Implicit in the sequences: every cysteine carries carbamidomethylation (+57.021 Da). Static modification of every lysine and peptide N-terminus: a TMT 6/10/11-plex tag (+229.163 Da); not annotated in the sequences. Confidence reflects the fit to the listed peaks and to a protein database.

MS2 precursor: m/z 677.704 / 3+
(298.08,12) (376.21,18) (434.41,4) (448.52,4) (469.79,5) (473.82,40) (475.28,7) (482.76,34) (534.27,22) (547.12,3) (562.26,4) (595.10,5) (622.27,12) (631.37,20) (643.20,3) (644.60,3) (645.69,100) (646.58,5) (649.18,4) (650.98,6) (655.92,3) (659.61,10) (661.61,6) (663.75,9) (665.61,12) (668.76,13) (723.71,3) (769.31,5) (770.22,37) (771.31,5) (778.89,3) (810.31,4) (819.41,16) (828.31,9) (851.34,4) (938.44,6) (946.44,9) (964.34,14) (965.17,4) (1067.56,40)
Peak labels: y1 at 376.21, y2 at 475.28, y3 at 562.26, y6 at 964.34, y6++ at 482.76, b7 at 938.44, b7++ at 469.79, b8 at 1067.56, b8++ at 534.27, b12++ at 778.89, y6-H2O at 946.44, y9-H2O++ at 622.27, y9++ or y4-H2O at 631.37, b5 or b12-H2O++ at 770.22, b13++ or y13++ at 828.31, y6 M+1 at 965.17
Putative IDs: {"FAPPQPAEPW[+31.9898]SSVK": "high, 85%"}
Molecular formula: C89[13C]8H145N19[15N]2O26; Calculated monoisotopic mass: 2030.0879 Da; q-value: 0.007; Measured neutral mass: 2030.090 Da; Stretches of unproven order: F1-A7, P9-S11

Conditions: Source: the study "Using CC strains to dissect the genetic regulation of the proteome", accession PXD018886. In terms of species, the sample is from Mus musculus. Conditions of this sample: material: liver; strain: Collaborative Cross inbred strains (mixed); mixed: 10 Collaborative Cross mice of both sexes plus pooled reference channel. Protein cleavage by trypsin. The measurements used Orbitrap Fusion Lumos as the mass spectrometer and CID for fragmentation. Fragment masses are of low resolution, good to about 0.5 m/z.